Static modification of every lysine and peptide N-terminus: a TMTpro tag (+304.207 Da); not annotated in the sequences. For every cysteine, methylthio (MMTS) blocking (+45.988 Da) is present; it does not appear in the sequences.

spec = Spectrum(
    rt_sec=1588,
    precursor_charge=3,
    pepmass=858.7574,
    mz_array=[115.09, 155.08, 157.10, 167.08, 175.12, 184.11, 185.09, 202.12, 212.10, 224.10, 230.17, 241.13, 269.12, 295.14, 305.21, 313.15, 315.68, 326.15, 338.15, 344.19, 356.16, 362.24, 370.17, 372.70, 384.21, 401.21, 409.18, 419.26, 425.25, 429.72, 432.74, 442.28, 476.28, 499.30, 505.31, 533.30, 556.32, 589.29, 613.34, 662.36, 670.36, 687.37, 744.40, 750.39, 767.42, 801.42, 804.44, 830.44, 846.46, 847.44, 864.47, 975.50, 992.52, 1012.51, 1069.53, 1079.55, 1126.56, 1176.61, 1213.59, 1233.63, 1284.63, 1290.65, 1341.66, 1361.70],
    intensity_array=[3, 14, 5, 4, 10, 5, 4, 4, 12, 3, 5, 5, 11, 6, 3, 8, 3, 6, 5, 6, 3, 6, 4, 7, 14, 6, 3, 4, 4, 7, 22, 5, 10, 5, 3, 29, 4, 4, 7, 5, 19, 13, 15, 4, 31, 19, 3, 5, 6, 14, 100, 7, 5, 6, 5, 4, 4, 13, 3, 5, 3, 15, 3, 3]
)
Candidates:
1. GGGGPGGGGPGGGSAGGPSQPPGGGGPGIR (99%)
PTMs: only the fixed ones
Explained intensity: 85%
Taxon: Homo sapiens
Labelled peaks:
864.47 → y10
767.42 → y9
533.30 → b4
432.74 → y10++
670.36 → y8
801.42 → b8
1290.65 → y15
744.40 → b7
384.21 → y9++
155.08 → internal GP
847.44 → y10-NH3
687.37 → b6
1176.61 → y13
212.10 → internal GGP
269.12 → internal GGGP
476.28 → b3
175.12 → y1
313.15 → internal PSQ
613.34 → y7
975.50 → y11-NH3
326.15 → internal PGGGG
1012.51 → b11
362.24 → b1
295.14 → internal PSQ-H2O
992.52 → y11
1233.63 → y14
442.28 → y4
157.10 → internal PS-CO
499.30 → y5
1069.53 → b12
419.26 → b2
556.32 → y6
185.09 → internal PS
750.39 → y9-NH3
167.08 → internal PS-H2O
1079.55 → y12
1126.56 → b13
370.17 → internal GPSQ
425.25 → y4-NH3
505.31 → a4
305.21 → tag ion
1361.70 → y16
1213.59 → b14
356.16 → internal PGGGS
1341.66 → b16
1284.63 → b15

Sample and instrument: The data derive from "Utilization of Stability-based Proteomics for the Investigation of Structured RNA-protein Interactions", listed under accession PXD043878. The origin of the sample is Homo sapiens. Sample conditions: strain: LNCaP; material: nuclear lysate. The peptides result from digestion with trypsin. Note that the data were acquired on Orbitrap Exploris 480 with HCD fragmentation.